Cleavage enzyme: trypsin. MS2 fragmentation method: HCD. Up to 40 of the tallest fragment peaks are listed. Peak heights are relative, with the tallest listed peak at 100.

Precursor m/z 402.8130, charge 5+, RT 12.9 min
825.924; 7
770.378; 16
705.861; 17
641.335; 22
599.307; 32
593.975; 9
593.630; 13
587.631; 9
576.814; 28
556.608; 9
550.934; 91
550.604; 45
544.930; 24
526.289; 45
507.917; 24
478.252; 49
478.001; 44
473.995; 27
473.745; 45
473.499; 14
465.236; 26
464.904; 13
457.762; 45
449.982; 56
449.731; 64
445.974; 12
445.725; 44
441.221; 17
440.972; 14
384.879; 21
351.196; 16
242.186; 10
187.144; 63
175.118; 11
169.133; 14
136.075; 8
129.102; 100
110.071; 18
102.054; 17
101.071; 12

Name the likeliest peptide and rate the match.
TLKQEEETHIRNEQVR
Probability correct: 99%

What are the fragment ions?
175.118 y1 | 457.762 y7(2+) | 526.289 y8(2+) | 351.196 y8(3+) | 576.814 y9(2+) | 384.879 y9(3+) | 641.335 y10(2+) | 705.861 y11(2+) | 770.378 y12(2+) | 556.608 y13(3+) | 599.307 y14(3+) | 187.144 a2 | 101.071 imm. Q | 102.054 imm. E | 110.071 imm. H